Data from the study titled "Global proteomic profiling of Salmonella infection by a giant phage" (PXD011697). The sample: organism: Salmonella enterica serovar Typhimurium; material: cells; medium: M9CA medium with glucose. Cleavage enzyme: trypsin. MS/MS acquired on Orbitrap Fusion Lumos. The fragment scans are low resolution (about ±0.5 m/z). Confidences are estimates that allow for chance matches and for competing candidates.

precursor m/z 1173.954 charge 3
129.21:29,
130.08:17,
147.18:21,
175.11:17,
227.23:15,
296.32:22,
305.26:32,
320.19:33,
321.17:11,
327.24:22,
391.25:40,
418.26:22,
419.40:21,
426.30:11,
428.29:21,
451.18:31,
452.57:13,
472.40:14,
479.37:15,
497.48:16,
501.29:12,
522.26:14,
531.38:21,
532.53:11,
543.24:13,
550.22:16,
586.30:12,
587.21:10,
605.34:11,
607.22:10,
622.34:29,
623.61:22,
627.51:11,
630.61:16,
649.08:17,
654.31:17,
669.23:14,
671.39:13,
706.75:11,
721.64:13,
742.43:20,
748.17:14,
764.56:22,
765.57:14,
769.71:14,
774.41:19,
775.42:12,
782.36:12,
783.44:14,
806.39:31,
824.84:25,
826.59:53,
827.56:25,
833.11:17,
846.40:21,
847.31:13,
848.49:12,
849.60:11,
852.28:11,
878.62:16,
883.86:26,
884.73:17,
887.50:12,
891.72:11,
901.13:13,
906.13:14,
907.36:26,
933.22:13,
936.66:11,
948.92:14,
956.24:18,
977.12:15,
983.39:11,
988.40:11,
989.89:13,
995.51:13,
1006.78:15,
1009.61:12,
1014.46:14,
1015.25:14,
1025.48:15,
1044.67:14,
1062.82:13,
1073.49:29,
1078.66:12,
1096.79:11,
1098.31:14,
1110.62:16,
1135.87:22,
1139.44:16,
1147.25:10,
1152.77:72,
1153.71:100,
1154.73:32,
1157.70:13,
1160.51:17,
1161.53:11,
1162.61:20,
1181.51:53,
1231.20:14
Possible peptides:
1. GM(+15.99)DVADKISQVPTHDVGPYQNVPTKPVVILSAK (very high, 99%)
Mods: oxidation on M2
Intensity explained: 22%
Cleavages seen: 11 of 32
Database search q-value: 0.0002
Residues the ladder does not order: G1-D3, V4-D6, K7-I8, S9-V11, P12-V16, G17-V22, P23-K25, P26-V28, S31-A32
Fragment matches:
147.18  y1
305.26  y3
320.19  b3
391.25  a4
418.26  y4
531.38  y5
605.34  b6
826.59  y8
827.56  y8 isotope
846.40  b8
847.31  b8 isotope
906.13  y17++
936.66  y9-H2O
1152.77  y11
1160.51  b11
1161.53  b11 isotope